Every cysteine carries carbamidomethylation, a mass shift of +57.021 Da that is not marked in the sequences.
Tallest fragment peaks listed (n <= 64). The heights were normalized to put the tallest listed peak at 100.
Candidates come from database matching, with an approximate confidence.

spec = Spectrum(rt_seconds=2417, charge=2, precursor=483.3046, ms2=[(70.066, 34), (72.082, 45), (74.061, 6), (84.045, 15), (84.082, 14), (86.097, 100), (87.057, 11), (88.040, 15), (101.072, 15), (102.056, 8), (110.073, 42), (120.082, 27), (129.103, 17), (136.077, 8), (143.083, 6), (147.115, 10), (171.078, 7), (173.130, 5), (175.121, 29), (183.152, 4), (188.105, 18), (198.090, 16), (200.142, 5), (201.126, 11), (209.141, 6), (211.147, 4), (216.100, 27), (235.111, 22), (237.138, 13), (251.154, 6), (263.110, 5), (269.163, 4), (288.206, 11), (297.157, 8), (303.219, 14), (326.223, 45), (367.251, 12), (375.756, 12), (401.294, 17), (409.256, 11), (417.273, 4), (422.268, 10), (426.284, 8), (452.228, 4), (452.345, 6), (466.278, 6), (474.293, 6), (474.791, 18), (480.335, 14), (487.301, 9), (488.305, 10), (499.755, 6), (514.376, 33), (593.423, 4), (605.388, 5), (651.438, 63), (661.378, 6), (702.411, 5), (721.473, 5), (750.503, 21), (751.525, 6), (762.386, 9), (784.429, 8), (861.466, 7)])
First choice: NTVHLLIR
Confidence: 75%
Other candidates: none
Ion assignments: 72.082 V immonium; 74.061 T immonium; 86.097 L/I immonium; 87.057 a1+; 110.073 H immonium; 173.130 int. TV-CO; 175.121 y1+; 188.105 a2+; 198.090 b2-H2O+; 201.126 int. TV; 209.141 int. VH-CO; 216.100 b2+; 237.138 int. VH; 251.154 int. HL; 288.206 y2+; 297.157 b3-H2O+; 326.223 y5++; 375.756 y6++; 401.294 y3+; 417.273 y7-H2O++; 426.284 y7++; 452.228 b4+; 474.293 prec-H2O++; 474.791 prec-NH3++; 514.376 y4+; 651.438 y5+; 661.378 b6-NH3+; 750.503 y6+

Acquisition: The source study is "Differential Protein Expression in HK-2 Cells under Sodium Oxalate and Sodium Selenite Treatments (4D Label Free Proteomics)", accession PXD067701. Taxonomy: Homo sapiens. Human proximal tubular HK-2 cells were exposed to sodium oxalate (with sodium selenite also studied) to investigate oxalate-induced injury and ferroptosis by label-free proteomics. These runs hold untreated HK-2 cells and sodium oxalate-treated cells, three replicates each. The sample: strain: HK-2; material: cells. The enzyme used for digestion was trypsin. The mass spectrometer used was Q Exactive, with HCD as the fragmentation method.